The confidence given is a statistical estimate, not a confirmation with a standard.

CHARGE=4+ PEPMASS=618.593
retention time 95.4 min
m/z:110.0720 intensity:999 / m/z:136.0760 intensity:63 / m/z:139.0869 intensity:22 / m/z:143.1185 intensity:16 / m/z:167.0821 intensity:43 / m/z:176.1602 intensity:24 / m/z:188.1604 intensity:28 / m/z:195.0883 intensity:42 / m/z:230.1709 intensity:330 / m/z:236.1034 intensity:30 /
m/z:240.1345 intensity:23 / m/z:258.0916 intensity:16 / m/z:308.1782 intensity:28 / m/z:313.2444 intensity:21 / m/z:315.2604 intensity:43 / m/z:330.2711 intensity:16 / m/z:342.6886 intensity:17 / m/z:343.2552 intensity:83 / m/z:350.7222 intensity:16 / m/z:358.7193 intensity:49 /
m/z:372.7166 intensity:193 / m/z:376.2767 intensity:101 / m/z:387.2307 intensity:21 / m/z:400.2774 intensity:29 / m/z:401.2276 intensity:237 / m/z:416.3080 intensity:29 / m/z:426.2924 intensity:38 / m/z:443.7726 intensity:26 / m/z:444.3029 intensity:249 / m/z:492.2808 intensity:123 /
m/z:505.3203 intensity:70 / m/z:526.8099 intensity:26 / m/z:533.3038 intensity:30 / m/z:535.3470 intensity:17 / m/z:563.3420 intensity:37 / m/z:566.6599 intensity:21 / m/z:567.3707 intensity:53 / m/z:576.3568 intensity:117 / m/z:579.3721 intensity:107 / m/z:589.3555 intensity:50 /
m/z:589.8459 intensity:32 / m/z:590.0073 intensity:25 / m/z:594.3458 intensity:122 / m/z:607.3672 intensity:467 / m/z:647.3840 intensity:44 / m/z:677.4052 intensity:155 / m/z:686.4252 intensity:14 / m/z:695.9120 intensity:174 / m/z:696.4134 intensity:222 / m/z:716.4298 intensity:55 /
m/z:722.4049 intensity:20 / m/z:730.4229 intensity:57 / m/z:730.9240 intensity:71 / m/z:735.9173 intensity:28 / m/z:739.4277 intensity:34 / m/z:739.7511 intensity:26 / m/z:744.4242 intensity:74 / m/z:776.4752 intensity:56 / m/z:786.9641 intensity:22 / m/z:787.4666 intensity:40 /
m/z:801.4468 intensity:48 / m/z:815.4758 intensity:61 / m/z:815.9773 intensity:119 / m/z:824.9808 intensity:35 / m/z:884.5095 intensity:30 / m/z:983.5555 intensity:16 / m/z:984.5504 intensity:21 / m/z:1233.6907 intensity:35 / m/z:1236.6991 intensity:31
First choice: [+229.1629]-LTYHGLS[+79.9663]PC[+57.0215]K[+229.1629]VTAEK[+229.1629]
Assignment confidence: very high, 99%
Other candidates: none close
Modifications: a TMT 6/10/11-plex tag on the N-terminus, phosphorylation on S7, carbamidomethylation on C9, a TMT 6/10/11-plex tag on K10 and a TMT 6/10/11-plex tag on K15
Molecular formula: C99[13C]12H183N23[15N]3O32PS
Calculated monoisotopic mass: 2470.3264 Da
Bonds covered: 13 of 14
Taxon: Mus musculus
Fragment ions: 110.0720 [imm. H]; 136.0760 [imm. Y]; 195.0883 [int(HG)]; 230.1709 [cleaved tag]; 258.0916 [int(PC[+57.0215])]; 315.2604 [a1]; 343.2552 [b1]; 372.7166 [b4^2]; 376.2767 [y1]; 401.2276 [b5^2]; 416.3080 [a2]; 426.2924 [b2-18]; 444.3029 [b2]; 492.2808 [b7-98^2]; 505.3203 [y2]; 567.3707 [y6^2]; 576.3568 [y3]; 579.3721 [a3]; 589.3555 [b3-18]; 607.3672 [b3]; 647.3840 [y7^2]; 677.4052 [y4]; 695.9120 [y8^2]; 696.4134 [y8^2 13C]; 716.4298 [a4]; 730.4229 [y9-98^2]; 730.9240 [y9-98^2 13C]; 744.4242 [b4]; 776.4752 [y5]; 786.9641 [y10-98^2]; 787.4666 [y10-98^2 13C]; 801.4468 [b5]; 815.4758 [y11-98^2]; 815.9773 [y11-98^2 13C]; 983.5555 [b7-98]

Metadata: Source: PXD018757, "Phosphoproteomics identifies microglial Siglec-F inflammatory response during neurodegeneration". Sample from Mus musculus. Sample conditions: method: TMT labelled, phosphopeptide enrichment, LC-MS/MS. enzyme=trypsin. Which fragmentation method? HCD.